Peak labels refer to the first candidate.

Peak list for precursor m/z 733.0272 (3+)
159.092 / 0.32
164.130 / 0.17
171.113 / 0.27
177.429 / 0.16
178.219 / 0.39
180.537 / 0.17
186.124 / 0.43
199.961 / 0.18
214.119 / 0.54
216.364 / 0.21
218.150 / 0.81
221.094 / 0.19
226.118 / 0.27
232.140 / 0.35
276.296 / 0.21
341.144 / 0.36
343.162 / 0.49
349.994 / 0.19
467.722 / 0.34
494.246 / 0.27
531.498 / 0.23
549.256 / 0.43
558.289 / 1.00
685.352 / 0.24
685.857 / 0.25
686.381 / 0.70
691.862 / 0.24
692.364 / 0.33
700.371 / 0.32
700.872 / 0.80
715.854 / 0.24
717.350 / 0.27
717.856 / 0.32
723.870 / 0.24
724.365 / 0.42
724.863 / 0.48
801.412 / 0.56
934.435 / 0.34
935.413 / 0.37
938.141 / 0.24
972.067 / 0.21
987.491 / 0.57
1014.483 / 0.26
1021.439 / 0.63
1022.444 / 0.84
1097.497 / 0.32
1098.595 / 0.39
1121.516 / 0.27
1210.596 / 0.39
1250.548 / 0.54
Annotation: 218.150 y2 | 558.289 y5 | 686.381 y6 | 801.412 y7 | 987.491 y8 | 494.246 y8++ | 171.113 b2 | 934.435 b9 | 467.722 b9++ | 1097.497 b10 | 549.256 b10++ | 1210.596 b11 | 341.144 PQD internal | 159.092 immonium W
Candidates, best first:
* AVSHTHASE(+14.02)YLWDKPQDAK [0.35]
* something unlisted [0.65]

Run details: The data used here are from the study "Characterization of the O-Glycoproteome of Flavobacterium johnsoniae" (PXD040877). Organism: Flavobacterium johnsoniae UW101. Protease used: trypsin. Measured on Orbitrap Fusion Lumos.